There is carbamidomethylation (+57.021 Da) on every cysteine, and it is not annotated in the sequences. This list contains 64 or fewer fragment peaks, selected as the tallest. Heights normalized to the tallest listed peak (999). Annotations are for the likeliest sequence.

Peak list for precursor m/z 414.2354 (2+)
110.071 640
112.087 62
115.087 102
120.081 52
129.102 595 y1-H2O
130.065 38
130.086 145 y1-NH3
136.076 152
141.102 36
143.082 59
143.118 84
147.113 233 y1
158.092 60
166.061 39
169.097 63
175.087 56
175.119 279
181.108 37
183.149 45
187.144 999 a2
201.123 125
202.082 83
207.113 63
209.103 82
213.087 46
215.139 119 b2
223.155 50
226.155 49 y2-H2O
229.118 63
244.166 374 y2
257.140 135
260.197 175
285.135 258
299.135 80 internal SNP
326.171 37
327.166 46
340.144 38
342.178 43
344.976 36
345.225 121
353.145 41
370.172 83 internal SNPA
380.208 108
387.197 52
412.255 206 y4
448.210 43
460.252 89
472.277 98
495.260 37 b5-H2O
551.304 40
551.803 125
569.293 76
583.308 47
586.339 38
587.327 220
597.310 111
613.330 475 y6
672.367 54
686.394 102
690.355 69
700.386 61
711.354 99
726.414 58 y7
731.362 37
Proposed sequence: TLSNPAPK (95%)
Precursor error: +1.7 ppm | Intensity explained: 42% | Measured neutral mass: 826.456 Da | Stretches of unproven order: S3-N4, P5-A6

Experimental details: Proteins were digested with trypsin. The mass spectrometer used was Orbitrap Exploris 480, with HCD as the fragmentation method.